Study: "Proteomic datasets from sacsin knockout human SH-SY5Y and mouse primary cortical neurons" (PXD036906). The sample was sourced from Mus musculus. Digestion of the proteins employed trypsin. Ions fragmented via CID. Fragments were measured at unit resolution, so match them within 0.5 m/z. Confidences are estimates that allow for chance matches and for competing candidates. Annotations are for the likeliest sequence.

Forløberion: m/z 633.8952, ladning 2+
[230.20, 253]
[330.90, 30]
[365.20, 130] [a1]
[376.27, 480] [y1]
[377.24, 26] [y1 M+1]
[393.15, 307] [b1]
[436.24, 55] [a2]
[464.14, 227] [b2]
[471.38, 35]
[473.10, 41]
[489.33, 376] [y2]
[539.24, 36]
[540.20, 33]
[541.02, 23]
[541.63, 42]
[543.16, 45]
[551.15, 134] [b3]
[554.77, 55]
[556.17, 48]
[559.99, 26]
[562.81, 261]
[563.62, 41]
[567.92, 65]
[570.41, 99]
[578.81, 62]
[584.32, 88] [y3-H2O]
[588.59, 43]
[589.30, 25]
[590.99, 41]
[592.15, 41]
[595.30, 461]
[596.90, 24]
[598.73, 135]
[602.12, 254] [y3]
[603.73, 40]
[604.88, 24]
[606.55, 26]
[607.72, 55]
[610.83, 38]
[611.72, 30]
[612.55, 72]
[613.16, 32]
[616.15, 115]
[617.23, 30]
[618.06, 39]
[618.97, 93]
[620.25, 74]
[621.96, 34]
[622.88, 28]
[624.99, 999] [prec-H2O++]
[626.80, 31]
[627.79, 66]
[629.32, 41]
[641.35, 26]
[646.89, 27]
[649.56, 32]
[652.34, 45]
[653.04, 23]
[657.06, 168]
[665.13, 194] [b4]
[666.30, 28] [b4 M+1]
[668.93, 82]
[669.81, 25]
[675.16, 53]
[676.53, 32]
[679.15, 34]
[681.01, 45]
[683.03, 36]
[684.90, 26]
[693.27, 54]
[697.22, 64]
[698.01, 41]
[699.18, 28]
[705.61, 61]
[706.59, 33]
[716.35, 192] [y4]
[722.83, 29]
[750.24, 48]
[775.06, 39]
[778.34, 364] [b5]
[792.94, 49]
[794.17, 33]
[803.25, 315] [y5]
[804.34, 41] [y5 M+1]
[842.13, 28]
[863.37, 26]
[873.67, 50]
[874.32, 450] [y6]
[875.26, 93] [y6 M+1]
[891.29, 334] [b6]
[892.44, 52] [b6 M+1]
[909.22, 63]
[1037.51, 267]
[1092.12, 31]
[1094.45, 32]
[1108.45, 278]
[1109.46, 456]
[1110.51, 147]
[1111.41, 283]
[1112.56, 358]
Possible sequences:
#1 [+229.1629]-YASNLLK[+229.1629] 95%
Mods: a TMT 6/10/11-plex tag on the N-terminus and a TMT 6/10/11-plex tag on K7 | Formula: C53[13C]8H101N11[15N]2O15 | Precursor error: +0.7 ppm | Share of listed intensity explained: 46% | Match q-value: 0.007 | Protein: Segment polarity protein dishevelled homolog DVL-3 (Dvl3, Q61062) | Residues: 467-473 | Neutral mass: 1265.776 Da | Residues whose order the peaks leave open: none